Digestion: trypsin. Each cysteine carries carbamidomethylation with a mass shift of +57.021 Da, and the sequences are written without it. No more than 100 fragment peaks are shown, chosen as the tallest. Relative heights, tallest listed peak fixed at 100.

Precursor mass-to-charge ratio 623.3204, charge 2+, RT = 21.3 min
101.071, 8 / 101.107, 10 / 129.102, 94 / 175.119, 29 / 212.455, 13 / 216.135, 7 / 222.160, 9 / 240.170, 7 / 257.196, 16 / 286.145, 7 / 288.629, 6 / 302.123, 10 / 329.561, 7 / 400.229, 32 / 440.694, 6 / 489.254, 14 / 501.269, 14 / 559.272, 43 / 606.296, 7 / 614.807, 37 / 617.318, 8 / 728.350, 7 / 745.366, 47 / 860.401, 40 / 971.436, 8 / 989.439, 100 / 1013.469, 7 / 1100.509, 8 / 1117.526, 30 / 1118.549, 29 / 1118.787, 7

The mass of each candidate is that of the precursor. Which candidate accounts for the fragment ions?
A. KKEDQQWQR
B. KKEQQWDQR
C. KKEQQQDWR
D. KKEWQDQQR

A, peptide KKEDQQWQR. How many b and y ions match? 10 for A, 6 for B, 6 for C and 6 for D.

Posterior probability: 99%
Matched peaks:
989.439  y7
745.366  y5
559.272  y8^2
860.401  y6
614.807  precursor-17^2
1117.526  y8
175.119  y1
257.196  b2
501.269  b4
489.254  y3
101.107  a1
971.436  y7-18
617.318  y4
101.071  immonium Q
1100.509  y8-17
728.350  y5-17
240.170  b2-17